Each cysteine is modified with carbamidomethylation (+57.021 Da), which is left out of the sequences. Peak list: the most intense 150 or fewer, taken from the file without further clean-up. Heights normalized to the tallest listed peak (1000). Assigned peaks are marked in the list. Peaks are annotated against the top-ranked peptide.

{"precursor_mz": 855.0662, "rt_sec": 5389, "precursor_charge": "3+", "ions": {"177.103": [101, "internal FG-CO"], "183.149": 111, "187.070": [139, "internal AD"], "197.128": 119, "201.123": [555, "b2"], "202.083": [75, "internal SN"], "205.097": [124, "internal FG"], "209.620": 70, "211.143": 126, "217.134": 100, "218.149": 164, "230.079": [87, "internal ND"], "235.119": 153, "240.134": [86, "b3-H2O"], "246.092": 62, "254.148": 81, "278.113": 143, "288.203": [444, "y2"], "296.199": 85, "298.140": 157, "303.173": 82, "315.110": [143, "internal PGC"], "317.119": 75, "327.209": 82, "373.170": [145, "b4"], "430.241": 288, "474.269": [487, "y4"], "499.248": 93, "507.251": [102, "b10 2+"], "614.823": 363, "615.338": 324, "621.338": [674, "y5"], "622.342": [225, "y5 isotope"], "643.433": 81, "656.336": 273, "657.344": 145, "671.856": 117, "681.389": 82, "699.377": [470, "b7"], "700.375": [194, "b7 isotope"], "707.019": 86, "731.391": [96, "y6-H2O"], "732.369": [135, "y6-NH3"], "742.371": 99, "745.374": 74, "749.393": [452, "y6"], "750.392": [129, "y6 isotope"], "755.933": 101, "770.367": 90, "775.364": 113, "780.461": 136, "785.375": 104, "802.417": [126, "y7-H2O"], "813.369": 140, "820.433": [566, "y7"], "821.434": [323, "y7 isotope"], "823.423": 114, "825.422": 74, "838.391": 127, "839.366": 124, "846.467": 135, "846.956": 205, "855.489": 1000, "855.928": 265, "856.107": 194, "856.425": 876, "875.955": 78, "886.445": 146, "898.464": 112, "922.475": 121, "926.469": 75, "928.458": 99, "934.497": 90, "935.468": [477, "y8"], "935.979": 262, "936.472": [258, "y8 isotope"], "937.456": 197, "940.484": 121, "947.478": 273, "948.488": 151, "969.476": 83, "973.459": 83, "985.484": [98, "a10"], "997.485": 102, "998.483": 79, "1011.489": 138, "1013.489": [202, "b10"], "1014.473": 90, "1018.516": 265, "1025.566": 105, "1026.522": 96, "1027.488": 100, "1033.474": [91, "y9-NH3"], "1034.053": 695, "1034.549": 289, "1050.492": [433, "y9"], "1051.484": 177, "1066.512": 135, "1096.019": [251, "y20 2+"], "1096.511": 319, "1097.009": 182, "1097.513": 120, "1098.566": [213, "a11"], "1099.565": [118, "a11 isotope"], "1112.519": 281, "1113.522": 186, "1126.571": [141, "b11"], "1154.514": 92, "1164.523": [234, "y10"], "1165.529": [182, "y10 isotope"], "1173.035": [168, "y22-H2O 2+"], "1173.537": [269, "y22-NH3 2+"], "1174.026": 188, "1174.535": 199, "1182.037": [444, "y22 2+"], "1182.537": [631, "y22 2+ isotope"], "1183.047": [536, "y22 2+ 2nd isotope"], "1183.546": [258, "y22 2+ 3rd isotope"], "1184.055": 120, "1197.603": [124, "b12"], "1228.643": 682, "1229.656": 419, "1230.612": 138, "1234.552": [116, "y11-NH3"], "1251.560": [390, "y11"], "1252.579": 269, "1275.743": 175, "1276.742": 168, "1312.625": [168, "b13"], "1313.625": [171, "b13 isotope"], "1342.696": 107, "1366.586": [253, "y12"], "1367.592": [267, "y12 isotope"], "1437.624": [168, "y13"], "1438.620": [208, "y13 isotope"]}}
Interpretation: SLGDGLRPGCIADSNDDAQFGELR [0.99]
Calculated mass: 2562.1769 Da; Matched intensity: 46%; Cleavages seen: 15 of 23; Protein: Phosphomethylpyrimidine synthase (thiC, Q1LS28); Position in protein: 389-412; Species: Cupriavidus metallidurans; Neutral mass: 2562.177 Da; Specificity: one end was not made by the enzyme; Stretches of unproven order: S1-L2, G3-D4, G5-R7, P8-C10, G21-E22, L23-R24

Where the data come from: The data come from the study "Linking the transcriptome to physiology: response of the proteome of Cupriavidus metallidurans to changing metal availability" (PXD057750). The sample comes from Cupriavidus metallidurans CH34. Cupriavidus metallidurans CH34 and its plasmid-free derivative AE104 were challenged with a toxic metal mix or starved of metals with EDTA and compared with untreated controls. Label-free bottom-up proteomics measured the proteome changes after 3 hours (1.5 cell duplications), in soluble and membrane fractions. Recorded for this sample: medium: Tris-buffered mineral salt medium with sodium gluconate. The protein sample was treated with trypsin for digestion. Spectra were recorded on Orbitrap Exploris 480 using HCD fragmentation.